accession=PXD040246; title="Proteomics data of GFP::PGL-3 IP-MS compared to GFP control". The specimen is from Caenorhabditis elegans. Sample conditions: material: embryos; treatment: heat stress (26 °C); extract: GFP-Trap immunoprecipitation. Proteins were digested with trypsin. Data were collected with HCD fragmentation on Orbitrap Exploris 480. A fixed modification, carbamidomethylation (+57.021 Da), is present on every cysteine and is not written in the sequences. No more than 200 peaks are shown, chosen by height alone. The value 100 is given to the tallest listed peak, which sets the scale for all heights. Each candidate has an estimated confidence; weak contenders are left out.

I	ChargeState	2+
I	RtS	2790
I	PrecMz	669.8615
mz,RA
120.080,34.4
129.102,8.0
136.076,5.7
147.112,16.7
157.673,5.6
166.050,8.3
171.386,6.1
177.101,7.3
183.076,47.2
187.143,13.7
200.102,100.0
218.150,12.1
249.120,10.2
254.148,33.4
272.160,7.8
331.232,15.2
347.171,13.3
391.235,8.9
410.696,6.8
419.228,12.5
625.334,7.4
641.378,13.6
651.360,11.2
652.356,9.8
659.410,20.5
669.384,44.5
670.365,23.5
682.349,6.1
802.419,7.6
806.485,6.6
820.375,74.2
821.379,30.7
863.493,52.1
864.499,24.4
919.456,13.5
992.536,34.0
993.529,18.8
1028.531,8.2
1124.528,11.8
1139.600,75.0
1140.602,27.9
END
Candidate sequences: {"AQFEGFTQVLAK": "90%"}
Calculated mass: 1337.6980 Da
Precursor mass error: +7.8 ppm
Bonds covered: 7 of 11
Organism: Caenorhabditis elegans
Measured neutral mass: 1337.708 Da
Ions assigned: y1 147.11; y2 218.15; y3 331.23; y6 659.41; y8 863.49; y9 992.54; y10 1139.60; b2 200.10; b3 347.17; y1-18 129.10; y11-18^2 625.33; b2-17 183.08; internal FT 249.12; F immonium 120.08; y8 isotope 864.50; y10 isotope 1140.60